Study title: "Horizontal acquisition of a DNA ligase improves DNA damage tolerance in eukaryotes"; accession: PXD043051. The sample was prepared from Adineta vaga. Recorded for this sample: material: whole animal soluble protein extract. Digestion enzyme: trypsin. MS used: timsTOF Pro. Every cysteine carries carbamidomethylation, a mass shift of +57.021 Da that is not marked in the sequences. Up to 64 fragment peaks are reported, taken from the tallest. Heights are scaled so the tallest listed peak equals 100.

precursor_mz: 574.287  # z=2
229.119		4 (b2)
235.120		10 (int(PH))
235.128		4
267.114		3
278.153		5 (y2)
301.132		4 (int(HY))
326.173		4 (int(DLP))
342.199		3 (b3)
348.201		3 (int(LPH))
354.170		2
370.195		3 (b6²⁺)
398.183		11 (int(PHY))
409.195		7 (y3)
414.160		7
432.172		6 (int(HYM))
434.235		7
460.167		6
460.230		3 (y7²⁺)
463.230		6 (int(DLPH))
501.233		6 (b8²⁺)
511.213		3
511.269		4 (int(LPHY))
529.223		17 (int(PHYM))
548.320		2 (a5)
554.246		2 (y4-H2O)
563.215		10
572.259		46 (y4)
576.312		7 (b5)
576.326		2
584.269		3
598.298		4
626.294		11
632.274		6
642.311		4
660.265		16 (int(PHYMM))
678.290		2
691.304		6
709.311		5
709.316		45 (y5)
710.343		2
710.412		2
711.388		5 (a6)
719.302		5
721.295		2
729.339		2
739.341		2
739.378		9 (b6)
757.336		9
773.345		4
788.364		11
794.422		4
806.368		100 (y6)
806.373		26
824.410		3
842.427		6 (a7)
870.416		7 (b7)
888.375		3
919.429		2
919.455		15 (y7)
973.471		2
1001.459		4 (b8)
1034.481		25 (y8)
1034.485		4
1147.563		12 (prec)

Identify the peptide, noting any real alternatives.
LDLPHYMMK (high, 99%)

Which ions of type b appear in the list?
b2, b3, b5, b6, b7 and b8.

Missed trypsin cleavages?
No missed cleavages.